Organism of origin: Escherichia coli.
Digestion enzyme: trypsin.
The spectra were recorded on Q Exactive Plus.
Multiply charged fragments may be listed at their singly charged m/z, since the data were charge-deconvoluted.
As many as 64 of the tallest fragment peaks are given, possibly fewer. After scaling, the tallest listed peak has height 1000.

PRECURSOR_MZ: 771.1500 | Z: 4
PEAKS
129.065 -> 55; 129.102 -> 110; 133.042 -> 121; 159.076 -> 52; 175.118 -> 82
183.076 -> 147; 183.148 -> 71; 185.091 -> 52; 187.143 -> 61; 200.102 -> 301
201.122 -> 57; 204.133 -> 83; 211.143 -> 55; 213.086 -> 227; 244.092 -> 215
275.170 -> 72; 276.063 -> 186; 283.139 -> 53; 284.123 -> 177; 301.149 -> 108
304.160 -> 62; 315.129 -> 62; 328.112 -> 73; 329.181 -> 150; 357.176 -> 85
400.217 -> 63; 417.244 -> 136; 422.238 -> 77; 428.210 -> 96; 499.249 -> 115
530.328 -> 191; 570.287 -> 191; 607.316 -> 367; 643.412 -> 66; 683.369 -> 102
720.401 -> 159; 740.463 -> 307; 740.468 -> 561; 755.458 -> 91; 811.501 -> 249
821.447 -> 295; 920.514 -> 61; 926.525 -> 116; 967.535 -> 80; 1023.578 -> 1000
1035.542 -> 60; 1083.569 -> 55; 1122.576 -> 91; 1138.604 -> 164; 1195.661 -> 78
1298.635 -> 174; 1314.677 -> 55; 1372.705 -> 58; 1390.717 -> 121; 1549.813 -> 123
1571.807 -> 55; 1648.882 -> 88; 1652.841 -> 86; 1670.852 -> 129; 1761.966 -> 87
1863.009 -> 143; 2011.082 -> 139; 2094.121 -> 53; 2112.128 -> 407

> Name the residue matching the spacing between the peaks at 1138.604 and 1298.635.
The step is 160.031; cysteine (C) with carbamidomethylation has residue mass 160.031 and matches it.

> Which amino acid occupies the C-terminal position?
Arginine, symbol R.

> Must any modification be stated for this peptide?
Yes, the following: carbamidomethylation on C20.

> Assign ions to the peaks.
- b2, 129.065
- C(cam) immonium, 133.042
- TG internal, 159.076
- y1, 175.118
- PI-CO internal, 183.148
- DP-CO internal, 185.091
- VT internal, 201.122
- PI internal, 211.143
- DP internal, 213.086
- b3, 244.092
- C(cam)D internal, 276.063
- PDA internal, 284.123
- y2, 304.160
- DPD internal, 328.112
- a4, 329.181
- b4, 357.176
- y3-NH3, 400.217
- y3, 417.244
- b5, 428.210
- b6, 499.249
- y4, 530.328
- b7, 570.287
- y5, 643.412
- b8, 683.369
- y6, 740.468
- y7, 811.501
- y8, 926.525
- y9, 1023.578
- y10, 1138.604
- b13, 1195.661
- y11, 1298.635
- b18-H2O, 1652.841
- b18, 1670.852

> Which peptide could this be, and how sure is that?
AGDIAAAIGLKDVTTGDTLC(cam)DPDAPIILER (99%)

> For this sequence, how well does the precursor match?
Using the theoretical m/z of 771.1498, one obtains an error of +0.3 ppm.

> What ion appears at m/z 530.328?
The m/z 530.328 peak is y4, meaning the last 4 residues (ILER), charge 1+.

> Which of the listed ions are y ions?
y1, y2, y3, y4, y5, y6, y7, y8, y9, y10 and y11.